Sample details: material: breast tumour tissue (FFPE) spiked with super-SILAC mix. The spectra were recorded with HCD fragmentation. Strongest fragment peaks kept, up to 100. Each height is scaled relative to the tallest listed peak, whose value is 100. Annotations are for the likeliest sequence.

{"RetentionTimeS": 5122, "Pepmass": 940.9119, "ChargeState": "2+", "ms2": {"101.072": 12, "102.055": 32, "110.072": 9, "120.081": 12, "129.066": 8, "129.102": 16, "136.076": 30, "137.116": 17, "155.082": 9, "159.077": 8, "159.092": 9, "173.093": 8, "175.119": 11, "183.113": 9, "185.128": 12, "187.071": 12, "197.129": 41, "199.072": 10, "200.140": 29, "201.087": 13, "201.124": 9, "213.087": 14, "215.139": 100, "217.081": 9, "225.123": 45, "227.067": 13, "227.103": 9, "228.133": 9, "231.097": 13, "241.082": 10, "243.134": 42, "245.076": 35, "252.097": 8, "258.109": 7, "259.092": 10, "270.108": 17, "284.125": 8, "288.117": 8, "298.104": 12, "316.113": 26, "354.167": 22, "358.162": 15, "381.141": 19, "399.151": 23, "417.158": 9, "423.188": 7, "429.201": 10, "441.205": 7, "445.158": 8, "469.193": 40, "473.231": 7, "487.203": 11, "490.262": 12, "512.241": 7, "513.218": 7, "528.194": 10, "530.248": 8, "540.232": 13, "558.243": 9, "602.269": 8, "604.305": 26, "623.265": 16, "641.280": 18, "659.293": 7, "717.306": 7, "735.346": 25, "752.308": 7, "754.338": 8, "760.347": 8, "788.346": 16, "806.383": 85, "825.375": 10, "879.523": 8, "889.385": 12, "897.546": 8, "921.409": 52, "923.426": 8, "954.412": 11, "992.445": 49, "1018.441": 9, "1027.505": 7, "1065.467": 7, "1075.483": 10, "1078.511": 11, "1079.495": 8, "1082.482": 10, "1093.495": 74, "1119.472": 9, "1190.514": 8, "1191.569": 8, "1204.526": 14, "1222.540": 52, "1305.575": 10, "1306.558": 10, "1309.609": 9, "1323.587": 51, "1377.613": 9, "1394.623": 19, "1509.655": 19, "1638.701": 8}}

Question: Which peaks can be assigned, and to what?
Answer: 490.26 y4, 604.31 y5 +N, 735.35 y6 +M, 806.38 y7 +A, 921.41 y8 +D, 992.45 y9 +A, 1093.50 y10 +T, 1222.54 y11 +E, 1323.59 y12 +T, 1394.62 y13 +A, 1509.66 y14 +D, 1638.70 y15 +E, 243.13 b2 +EL, 487.20 b4 +ED, 558.24 b5 +A, 659.29 b6 +T, 889.39 b8 +ET, 473.23 y4-NH3, 1075.48 y10-H2O, 1204.53 y11-H2O, 1305.58 y12-H2O, 1306.56 y12-NH3, 225.12 b2-H2O, 354.17 b3-H2O, 469.19 b4-H2O, 540.23 b5-H2O, 641.28 b6-H2O, 102.06 a1, 215.14 a2, 530.25 a5, 155.08 AT-H2O internal, 159.08 DA-CO internal, 173.09 AT internal, 187.07 DA internal, 213.09 TE-H2O internal, 217.08 ED-CO internal, 227.07 ED-H2O internal, 231.10 TE internal, 245.08 ED internal, 258.11 ADA internal, 270.11 DAT-H2O internal, 288.12 DAT internal, 298.10 EDA-H2O internal, 316.11 EDA internal, 358.16 LED internal, 417.16 EDAT internal, 429.20 LEDA internal

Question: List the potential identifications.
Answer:
#1 ELEDATETADAMNREVS (prob. 90%)